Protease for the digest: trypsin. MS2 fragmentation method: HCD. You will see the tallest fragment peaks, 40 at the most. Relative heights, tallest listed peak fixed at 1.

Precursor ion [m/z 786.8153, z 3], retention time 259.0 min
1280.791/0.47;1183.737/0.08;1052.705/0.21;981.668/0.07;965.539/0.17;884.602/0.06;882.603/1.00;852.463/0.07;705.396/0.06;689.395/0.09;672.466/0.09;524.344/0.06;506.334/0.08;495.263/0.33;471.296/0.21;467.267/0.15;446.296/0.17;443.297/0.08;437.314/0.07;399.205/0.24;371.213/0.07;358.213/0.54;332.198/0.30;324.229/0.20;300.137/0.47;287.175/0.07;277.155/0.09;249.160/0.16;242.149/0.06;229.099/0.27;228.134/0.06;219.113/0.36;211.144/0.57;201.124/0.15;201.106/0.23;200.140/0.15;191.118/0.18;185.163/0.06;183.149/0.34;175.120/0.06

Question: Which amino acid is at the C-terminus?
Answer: That is lysine (K).

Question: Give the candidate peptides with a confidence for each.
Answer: FAIYIPLFLPMAVPILLSLVK (firm, 99%)

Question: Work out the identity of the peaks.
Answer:
882.603  y8
211.144  int(IP)
358.213  int(PLF)
300.137  int(PMA)
1280.791  y12
219.113  b2
183.149  int(IP-CO)
495.263  b4
332.198  b3
229.099  int(PM)
399.205  int(PMAV)
201.106  b2-H2O
1052.705  y10
471.296  int(IPLF)
324.229  int(IPL)
191.118  a2
446.296  y4
965.539  b8
249.160  int(IY-CO)
467.267  a4
201.124  int(LS)
277.155  int(IY)
672.466  y6
1183.737  y11
981.668  y9
437.314  int(PILL)
524.344  int(PILLS)
705.396  b6

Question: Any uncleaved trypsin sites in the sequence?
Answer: No.

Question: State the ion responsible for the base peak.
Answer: Peak m/z 882.603 -> y8: the last 8 residues (PILLSLVK), charge 1+.

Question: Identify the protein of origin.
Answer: GPI-anchor transamidase component PIGS (PIGS, Q96S52), residues 519 to 539.